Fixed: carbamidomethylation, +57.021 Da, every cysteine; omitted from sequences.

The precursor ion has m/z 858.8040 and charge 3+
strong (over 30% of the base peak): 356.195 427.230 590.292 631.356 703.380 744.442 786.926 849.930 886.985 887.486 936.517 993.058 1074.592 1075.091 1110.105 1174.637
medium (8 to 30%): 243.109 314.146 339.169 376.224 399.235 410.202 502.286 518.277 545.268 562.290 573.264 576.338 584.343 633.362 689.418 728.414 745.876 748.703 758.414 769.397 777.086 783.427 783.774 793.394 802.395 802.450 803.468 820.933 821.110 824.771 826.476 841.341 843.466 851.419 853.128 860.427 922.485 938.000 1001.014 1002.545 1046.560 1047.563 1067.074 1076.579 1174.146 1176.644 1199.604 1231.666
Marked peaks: [(758.414, "y14++"), (786.926, "y15++"), (843.466, "y16++"), (886.985, "y17++"), (936.517, "y18++"), (993.058, "y19++"), (1074.592, "y20++"), (1110.105, "y21++"), (1174.146, "y22++"), (821.110, "y23+++"), (356.195, "b3+"), (427.230, "b4+"), (590.292, "b5+"), (703.380, "b6+"), (802.450, "b7+"), (339.169, "b3-NH3+"), (410.202, "b4-NH3+"), (573.264, "b5-NH3+"), (1047.563, "b19-H2O++"), (1076.579, "b20-NH3++"), (399.235, "a4+"), (853.128, "precursor-NH3+++"), (243.109, "int(NQ)"), (314.146, "int(NQA)"), (376.224, "int(YIV)"), (887.486, "y17++ M+1"), (1075.091, "y20++ M+1"), (1174.637, "y22++ M+1")]
Sequence: LNQAYIVSIGINQKPEMLVGATSK
Estimated confidence: 90%
Calculated mass: 2573.3887 Da
Precursor mass error: +0.6 ppm
Matched intensity: 63%
Bonds covered: 10 of 23
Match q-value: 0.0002
Measured neutral mass: 2573.390 Da
Stretches of unproven order: I11-K24

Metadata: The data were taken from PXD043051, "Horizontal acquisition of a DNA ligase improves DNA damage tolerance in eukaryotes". Sample organism: Adineta vaga. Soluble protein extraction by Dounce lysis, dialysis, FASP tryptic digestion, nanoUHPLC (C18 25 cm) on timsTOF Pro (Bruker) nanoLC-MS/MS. Recorded for this sample: material: whole animal soluble protein extract. The digestion used trypsin. Spectra were acquired on timsTOF Pro.